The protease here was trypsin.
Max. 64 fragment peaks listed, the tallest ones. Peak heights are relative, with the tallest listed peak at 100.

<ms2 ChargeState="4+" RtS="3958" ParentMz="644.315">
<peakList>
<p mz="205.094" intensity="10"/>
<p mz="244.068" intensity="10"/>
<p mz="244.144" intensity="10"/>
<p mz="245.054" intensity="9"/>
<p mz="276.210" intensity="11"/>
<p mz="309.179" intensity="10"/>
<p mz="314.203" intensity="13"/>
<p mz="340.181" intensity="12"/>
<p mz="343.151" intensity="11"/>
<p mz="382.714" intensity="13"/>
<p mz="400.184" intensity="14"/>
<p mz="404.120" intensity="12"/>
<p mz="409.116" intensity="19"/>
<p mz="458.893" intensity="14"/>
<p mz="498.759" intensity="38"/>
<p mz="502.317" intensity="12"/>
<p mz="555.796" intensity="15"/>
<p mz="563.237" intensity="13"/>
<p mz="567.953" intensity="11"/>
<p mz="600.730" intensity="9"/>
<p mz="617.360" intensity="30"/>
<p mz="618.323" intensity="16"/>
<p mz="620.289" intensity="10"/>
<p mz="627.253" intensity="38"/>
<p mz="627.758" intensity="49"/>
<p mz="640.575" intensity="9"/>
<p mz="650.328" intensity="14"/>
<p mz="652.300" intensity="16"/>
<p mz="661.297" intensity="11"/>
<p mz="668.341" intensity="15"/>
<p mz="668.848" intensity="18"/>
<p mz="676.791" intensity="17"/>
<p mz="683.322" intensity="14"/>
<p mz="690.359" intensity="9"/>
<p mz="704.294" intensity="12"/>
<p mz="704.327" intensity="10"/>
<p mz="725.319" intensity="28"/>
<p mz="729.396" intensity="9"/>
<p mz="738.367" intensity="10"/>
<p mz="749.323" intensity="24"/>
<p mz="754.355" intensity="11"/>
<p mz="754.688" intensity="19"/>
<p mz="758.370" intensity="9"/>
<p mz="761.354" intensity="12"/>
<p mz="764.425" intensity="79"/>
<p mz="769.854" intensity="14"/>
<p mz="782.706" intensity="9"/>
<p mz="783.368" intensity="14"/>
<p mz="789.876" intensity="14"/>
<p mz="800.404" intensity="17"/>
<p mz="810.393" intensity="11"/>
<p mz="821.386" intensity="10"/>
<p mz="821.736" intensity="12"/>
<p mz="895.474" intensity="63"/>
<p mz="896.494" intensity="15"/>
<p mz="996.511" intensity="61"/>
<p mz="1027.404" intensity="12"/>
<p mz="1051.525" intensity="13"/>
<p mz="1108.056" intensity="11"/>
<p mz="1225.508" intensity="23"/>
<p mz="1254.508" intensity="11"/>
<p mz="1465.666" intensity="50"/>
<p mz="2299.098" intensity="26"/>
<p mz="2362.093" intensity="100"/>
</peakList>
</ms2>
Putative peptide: IVTC(+57.02)M(+15.99)IFKDDPEITMFDLNKK (confidence 90%)
Calculated monoisotopic mass: 2573.2580 Da
Matched intensity: 47%
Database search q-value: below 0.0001
Stretches of unproven order: I1-V2, C4-K8, P11-E12, D17-K21
Fragment assignments:
617.36 → y5
309.18 → y5++
764.43 → y6
382.71 → y6++
895.47 → y7
996.51 → y8
498.76 → y8++
668.34 → y11++
783.37 → y13++
754.36 → y18+++
2362.09 → y19
314.20 → b3
620.29 → b10++
1465.67 → b12
789.88 → b13++
409.12 → int TC(+57.02)M(+15.99)
668.85 → y11++ 13C
754.69 → y18+++ 13C